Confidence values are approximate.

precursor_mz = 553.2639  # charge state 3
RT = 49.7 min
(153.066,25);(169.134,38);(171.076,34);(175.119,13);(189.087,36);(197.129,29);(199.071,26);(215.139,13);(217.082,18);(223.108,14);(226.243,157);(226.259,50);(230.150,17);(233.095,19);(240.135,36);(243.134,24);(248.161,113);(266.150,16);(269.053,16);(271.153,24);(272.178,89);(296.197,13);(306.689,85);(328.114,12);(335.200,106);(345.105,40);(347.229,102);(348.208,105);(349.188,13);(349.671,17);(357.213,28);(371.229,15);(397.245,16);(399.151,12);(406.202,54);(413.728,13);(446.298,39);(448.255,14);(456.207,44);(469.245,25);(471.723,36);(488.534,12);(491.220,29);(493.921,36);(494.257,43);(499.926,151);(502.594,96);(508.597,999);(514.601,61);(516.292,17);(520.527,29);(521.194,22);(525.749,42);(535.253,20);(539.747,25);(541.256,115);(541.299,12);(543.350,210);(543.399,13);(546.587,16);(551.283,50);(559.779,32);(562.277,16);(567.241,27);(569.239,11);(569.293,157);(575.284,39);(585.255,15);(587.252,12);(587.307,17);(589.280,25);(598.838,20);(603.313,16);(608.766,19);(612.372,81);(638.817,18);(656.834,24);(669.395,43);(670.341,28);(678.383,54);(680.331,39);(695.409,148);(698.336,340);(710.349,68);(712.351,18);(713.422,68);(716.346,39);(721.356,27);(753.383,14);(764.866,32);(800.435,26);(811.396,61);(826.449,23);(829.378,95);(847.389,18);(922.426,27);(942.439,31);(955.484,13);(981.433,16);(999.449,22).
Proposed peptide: ESEKIEMTS[+79.9663]PVVTK
Confidence: 99%
Could also be: n/a
Modified residues: phosphorylation on S9; Error: +1.0 ppm; Explained intensity: 38%; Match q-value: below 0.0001; Precursor neutral mass: 1656.770 Da
Labelled peaks: 248.161 is y2, 347.229 is y3, 446.298 is y4, 543.350 is y5, 272.178 is y5++, 710.349 is y6, 811.396 is y7, 406.202 is y7++, 942.439 is y8, 471.723 is y8++, 656.834 is y11++, 721.356 is y12++, 764.866 is y13++, 217.082 is b2, 587.307 is b5, 716.346 is b6, 847.389 is b7, 230.150 is y2-H2O, 215.139 is y4-NH3++, 612.372 is y6-H3PO4, 306.689 is y6-H3PO4++, 713.422 is y7-H3PO4, 357.213 is y7-H3PO4++, 712.351 is y12-H2O++, 199.071 is b2-H2O, 328.114 is b3-H2O, 456.207 is b4-H2O, 569.293 is b5-H2O, 698.336 is b6-H2O, 349.671 is b6-H2O++, 829.378 is b7-H2O, 189.087 is a2, 296.197 is internal PVV, 371.229 is internal EKI, 397.245 is internal PVVT

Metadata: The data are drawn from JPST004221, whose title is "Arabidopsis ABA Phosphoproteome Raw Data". Taxon: Arabidopsis thaliana. The sample: strain: Col-0; genotype: wild type; material: shoot; treatment: abscisic acid (ABA); dose: 50 µM; time: 90 min; extract: phosphopeptide enrichment (HAMMOC). Digested with trypsin. Data were collected with HCD fragmentation on Q Exactive.